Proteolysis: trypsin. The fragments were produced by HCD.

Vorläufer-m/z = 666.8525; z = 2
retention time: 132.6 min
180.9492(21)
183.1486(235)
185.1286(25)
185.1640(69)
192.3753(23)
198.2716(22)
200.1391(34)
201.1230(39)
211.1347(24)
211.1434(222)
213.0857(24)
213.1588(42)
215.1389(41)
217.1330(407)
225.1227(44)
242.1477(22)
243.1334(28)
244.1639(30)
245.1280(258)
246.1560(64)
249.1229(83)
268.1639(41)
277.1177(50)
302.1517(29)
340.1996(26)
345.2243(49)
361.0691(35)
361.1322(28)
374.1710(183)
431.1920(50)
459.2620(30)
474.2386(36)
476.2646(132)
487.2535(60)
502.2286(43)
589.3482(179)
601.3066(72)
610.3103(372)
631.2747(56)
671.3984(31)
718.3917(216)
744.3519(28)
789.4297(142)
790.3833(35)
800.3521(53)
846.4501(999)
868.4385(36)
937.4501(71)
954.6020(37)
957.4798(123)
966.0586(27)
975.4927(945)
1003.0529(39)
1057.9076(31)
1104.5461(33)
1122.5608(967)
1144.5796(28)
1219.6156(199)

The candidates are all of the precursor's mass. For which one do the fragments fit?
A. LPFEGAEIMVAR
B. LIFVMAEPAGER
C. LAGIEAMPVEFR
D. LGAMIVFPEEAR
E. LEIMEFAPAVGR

Candidate A, LPFEGAEIMVAR. Matches among the b and y ions: 14 for A, 2 for B, 4 for C, 4 for D and 5 for E.

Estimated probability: 99%
Peak assignments:
a_2	183.1486
b_2	211.1434
int EI-CO	215.1389
int PF-CO	217.1330
int EI-H2O	225.1227
int EI	243.1334
int PF	245.1280
y_2	246.1560
int FE-CO	249.1229
int FE	277.1177
int MVA	302.1517
b_3-H2O	340.1996
y_3	345.2243
int PFE	374.1710
int PFEG	431.1920
a_4	459.2620
y_4	476.2646
b_4	487.2535
int PFEGA	502.2286
y_5	589.3482
y_11-H2O²⁺	601.3066
y_11²⁺	610.3103
int PFEGAE	631.2747
y_6	718.3917
b_7	744.3519
y_7	789.4297
y_8	846.4501
y_9-H2O	957.4798
y_9	975.4927
y_10-H2O	1104.5461
y_10	1122.5608
y_11	1219.6156